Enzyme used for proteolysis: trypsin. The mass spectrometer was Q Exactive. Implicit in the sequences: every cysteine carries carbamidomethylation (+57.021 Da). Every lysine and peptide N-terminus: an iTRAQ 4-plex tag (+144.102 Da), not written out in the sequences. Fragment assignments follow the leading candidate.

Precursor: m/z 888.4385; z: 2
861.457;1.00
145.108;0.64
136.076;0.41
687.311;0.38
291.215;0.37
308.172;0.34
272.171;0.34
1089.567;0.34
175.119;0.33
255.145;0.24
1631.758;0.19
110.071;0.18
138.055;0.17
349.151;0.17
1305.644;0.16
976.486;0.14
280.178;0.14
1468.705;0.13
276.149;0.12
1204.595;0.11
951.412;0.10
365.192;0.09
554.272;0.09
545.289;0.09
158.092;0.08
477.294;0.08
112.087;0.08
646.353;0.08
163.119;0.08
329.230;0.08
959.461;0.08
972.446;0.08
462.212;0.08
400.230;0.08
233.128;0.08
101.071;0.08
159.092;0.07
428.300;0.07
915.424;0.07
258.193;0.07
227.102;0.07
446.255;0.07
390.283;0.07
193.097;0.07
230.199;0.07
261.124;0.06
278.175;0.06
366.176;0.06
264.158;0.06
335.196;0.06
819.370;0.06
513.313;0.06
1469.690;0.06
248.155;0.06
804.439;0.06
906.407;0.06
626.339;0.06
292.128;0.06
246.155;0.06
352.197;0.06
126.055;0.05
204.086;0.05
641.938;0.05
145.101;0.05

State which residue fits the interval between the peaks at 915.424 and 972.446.
The gap equals 57.022 and corresponds to glycine (G), which has a residue mass of 57.021.

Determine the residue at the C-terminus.
R = arginine.

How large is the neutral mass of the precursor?
Neutral mass: 1774.862 Da; formula: (m/z − 1.00728) × 2.

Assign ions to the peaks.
{"y1 +R": 175.119, "y2 +P": 272.171, "y3 +Q": 400.230, "y4 +I": 513.313, "y6 +YQ": 804.439, "y7 +G": 861.457, "y8 +N[Deamidated]": 976.486, "y9 +L": 1089.567, "y9^2+": 545.289, "y10 +D": 1204.595, "y11 +T": 1305.644, "y12 +Y": 1468.705, "b1 +Y": 308.172, "b4 +YTD": 687.311, "b6 +LN[Deamidated]": 915.424, "b7 +G": 972.446, "y1-17": 158.092, "y2-17": 255.145, "y8-17": 959.461, "b3-18": 554.272, "a1": 280.178, "YQ internal": 292.128, "GYQ internal": 349.151, "immonium Q": 101.071, "immonium R-17": 112.087, "immonium Y": 136.076, "intact tag": 145.108}

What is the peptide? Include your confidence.
YYTDLN[Deamidated]GYQIQPR
Confidence: near certain, 99%